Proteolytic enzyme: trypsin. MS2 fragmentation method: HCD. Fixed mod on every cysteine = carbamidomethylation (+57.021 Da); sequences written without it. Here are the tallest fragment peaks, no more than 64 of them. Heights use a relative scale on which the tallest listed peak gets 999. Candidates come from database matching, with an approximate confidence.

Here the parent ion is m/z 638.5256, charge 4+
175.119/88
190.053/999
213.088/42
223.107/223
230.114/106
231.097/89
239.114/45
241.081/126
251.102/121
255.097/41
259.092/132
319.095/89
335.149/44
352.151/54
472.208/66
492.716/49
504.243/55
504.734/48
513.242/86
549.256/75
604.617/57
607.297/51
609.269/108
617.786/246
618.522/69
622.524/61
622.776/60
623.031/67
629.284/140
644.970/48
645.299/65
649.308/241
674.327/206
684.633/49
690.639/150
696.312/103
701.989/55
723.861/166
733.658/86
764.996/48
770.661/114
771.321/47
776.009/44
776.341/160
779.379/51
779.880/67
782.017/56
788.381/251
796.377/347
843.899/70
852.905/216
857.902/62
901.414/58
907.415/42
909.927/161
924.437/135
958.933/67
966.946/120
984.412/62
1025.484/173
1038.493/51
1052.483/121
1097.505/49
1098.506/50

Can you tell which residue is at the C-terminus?
Arginine, i.e. R.

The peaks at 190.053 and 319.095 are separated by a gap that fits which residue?
A residue mass of 129.043, that of glutamate (E), matches the observed gap of 129.042.

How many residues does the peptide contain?
A total of 20 residues.

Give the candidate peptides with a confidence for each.
(+42.01)-M(+15.99)EEGNNNEEVIHLNNFHCHR
Reliability: high, 99%

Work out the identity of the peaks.
y1 at 175.119, y3 at 472.208, y4 at 609.269, y7 at 984.412, y7^2 at 492.716, y8 at 1097.505, y8^2 at 549.256, y9^2 at 617.786, y10^2 at 674.327, y11^2 at 723.861, y12^2 at 788.381, y13^2 at 852.905, y14^2 at 909.927, y15^2 at 966.946, y15^3 at 644.970, y17^2 at 1052.483, y17^3 at 701.989, b1 at 190.053, b2 at 319.095, y12-H2O^2 at 779.379, y13-H2O^2 at 843.899, y14-NH3^2 at 901.414, b2-CH4SO at 255.097, prec-CH4SO^4 at 622.524, internal-EE-CO at 231.097, internal-EE-H2O at 241.081, internal-EE at 259.092, prec-CH4SO^4 isotope at 622.776, prec-CH4SO^4 2nd isotope at 623.031, y15^3 isotope at 645.299, y12-H2O^2 isotope at 779.880, y8 isotope at 1098.506

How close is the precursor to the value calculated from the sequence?
The theoretical value, m/z 638.5264, yields a relative error of -1.2 ppm.